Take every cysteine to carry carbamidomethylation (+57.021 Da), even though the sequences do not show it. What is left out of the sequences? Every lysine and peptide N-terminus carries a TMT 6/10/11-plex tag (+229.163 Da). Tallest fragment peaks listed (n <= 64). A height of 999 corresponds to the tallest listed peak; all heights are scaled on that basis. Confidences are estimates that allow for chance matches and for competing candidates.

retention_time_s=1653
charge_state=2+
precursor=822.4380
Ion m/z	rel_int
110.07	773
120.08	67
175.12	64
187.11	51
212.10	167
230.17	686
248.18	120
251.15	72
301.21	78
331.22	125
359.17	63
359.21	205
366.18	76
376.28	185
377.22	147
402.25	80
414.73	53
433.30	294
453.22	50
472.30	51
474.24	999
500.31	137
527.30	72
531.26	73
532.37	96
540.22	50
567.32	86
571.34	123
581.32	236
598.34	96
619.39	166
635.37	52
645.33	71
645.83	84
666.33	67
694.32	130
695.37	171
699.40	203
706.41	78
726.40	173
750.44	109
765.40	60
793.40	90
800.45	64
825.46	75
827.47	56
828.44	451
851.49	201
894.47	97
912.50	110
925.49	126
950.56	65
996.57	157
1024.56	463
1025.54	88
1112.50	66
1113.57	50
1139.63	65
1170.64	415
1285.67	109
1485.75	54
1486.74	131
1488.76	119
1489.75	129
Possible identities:
#1 EN[Deamidated]GYVTMSVGK [99%]
PTMs: deamidation on N2; Theoretical neutral mass: 1642.8642 Da; Precursor mass error: -1.7 ppm; Precursor neutral mass: 1642.861 Da; Order taken from the database: none
What each peak is: cleaved tag = 230.17, a1 = 331.22, b1 = 359.21, y1 = 376.28, y2 = 433.30, b2 = 474.24, b3 = 531.26, y3 = 532.37, y4 = 619.39, a4 = 666.33, b4 = 694.32, y5 = 750.44, a5 = 765.40, b5 = 793.40, y6 = 851.49, y7 = 950.56, b8 = 1112.50, y9 = 1170.64, y10 = 1285.67

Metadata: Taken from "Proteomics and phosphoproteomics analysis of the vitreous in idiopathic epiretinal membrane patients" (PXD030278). Sampled organism(s): Homo sapiens. The study characterizes the vitreous proteome and phosphoproteome of patients with idiopathic epiretinal membrane, compared with patients with idiopathic macular hole as controls, to find fibrosis-related biomarkers and therapeutic targets. Samples were TMT-labelled and pooled, with parallel reaction monitoring used for verification. Proteins were proteolysed with trypsin. The instrument in this experiment was Orbitrap Exploris 480; ions were fragmented by HCD.